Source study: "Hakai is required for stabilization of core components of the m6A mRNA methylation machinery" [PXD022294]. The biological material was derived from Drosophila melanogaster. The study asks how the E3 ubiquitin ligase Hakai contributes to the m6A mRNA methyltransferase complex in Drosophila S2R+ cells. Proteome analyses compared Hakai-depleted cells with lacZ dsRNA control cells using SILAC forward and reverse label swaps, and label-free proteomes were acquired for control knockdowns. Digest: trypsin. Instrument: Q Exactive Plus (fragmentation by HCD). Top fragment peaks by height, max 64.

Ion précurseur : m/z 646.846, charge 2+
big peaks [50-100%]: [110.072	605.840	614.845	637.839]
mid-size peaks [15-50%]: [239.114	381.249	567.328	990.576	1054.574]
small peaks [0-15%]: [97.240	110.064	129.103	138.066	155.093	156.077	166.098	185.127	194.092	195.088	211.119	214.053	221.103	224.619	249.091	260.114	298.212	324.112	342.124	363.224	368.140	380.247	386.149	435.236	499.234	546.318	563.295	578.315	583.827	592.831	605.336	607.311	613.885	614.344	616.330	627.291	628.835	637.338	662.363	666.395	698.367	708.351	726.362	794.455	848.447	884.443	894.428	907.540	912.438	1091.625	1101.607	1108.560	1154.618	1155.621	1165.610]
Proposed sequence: HTM(+15.99)LQVWPVR(+10.01)
Certainty: 99%
Cleavages seen: 8 of 9 | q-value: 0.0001 | Neutral mass: 1291.677 Da | Order taken from the database: P8-V9
Labelled peaks: p-H2O^2 637.839, Imm-H 110.072, p-CH4SO^2 614.845, b2 239.114, y8-CH4SO 990.576, y3 381.249, y8 1054.574, y4 567.328, y9 1155.621, y1 185.127, y7 907.540, y9-CH4SO 1091.625, y6 794.455, y5 666.395, b6 726.362, b7 912.438, b4 499.234, a2 211.119, b3 386.149, b5 627.291, b2-H2O 221.103, b7-CH4SO 848.447, y9^2 578.315, int. TM(+15.99) 249.091, b6-CH4SO 662.363, b9 1108.560, b6-H2O 708.351, y9-CH4SO^2 546.318, b7-H2O 894.428, b3-H2O 368.140, a7 884.443, a6 698.367, b5-CH4SO 563.295, b4-CH4SO 435.236